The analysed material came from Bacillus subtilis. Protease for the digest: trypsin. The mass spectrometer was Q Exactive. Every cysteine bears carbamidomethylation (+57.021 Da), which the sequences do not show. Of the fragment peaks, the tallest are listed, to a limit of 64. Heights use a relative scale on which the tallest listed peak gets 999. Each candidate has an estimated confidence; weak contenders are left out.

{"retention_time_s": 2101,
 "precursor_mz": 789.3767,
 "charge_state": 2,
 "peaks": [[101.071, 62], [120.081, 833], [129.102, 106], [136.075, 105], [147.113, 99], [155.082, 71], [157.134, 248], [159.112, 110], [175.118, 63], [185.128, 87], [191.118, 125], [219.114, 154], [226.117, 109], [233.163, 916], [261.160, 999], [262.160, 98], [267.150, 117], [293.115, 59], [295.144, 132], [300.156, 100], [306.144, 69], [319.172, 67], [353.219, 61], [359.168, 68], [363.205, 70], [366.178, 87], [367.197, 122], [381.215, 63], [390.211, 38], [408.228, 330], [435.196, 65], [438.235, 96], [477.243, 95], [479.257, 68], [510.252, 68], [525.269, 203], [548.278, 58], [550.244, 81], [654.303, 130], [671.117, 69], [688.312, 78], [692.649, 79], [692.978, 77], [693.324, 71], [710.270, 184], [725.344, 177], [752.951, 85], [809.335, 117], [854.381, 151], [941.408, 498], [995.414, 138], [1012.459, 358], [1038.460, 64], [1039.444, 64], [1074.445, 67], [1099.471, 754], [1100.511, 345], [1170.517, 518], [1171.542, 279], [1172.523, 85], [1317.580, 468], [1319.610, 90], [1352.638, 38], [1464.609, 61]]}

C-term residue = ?
K, that is, lysine.

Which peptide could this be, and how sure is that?
1. IFFASASEAESAGYK (prob. 99%)

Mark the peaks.
120.081	immonium F
129.102	y1-H2O
136.075	immonium Y
147.113	y1
233.163	a2
261.160	b2
267.150	internal FF-CO
295.144	internal FF
306.144	internal FAS
366.178	internal FFA
367.197	y3
390.211	b3-H2O
408.228	b3
438.235	y4
479.257	b4
525.269	y5
548.278	b5-H2O
550.244	y11 2+
654.303	y6
725.344	y7
854.381	y8
941.408	y9
995.414	y10-NH3
1012.459	y10
1099.471	y11
1170.517	y12
1317.580	y13

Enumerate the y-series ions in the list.
y1, y3, y4, y5, y6, y7, y8, y9, y10, y11, y12 and y13.

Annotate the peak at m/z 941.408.
The ion at m/z 941.408 is y9, corresponding to the last 9 residues (SEAESAGYK), charge 1+.

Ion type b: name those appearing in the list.
b2, b3 and b4.